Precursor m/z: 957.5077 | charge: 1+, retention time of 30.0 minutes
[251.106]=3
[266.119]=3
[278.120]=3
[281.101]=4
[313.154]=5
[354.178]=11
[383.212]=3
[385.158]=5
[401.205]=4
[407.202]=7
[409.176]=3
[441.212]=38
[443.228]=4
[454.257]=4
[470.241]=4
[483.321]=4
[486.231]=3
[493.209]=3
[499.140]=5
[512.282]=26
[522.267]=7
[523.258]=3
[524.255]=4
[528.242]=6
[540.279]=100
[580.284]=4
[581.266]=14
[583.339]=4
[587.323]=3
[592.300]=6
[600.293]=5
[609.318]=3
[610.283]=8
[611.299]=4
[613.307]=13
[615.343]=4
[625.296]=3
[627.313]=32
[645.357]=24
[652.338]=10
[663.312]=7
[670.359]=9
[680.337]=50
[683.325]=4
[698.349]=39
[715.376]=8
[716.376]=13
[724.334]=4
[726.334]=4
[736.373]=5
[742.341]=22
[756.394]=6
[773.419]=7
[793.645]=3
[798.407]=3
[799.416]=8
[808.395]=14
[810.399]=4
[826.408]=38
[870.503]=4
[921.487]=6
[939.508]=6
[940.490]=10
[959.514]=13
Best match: SPQQVSAQL (prob. 99%)
Modified residues: none
Chemical formula: C40H68N12O15
Monoisotopic mass: 956.4927 Da
Precursor mass error: +8.1 ppm
Share of listed intensity explained: 62%
Bonds covered: 7 of 8
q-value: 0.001
From protein: Transcriptional regulator QRICH1 (QRICH1, Q2TAL8)
Protein positions: 111-119
Protein's organism: Homo sapiens
Residues whose order the peaks leave open: S1-P2
Marked peaks: 313.154 is b3 | 354.178 is internal PQQ | 401.205 is y4-NH3 | 441.212 is b4 | 443.228 is internal QQVS | 512.282 is a5 | 522.267 is b5-H2O | 523.258 is b5-NH3 | 540.279 is b5 | 610.283 is b6-NH3 | 627.313 is b6 | 645.357 is y6 | 670.359 is a7 | 680.337 is b7-H2O | 698.349 is b7 | 756.394 is y7-NH3 | 773.419 is y7 | 798.407 is a8 | 808.395 is b8-H2O | 826.408 is b8

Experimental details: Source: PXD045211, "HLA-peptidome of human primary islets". Sample origin: Homo sapiens. The sample: material: pancreatic islets; clinical group: non-diabetic donor; treatment: none (untreated); extract: HLA class I-bound peptides (W6/32 immunoprecipitation). Data were acquired on peptides that had not been treated with a protease. The instrument in this experiment was timsTOF SCP.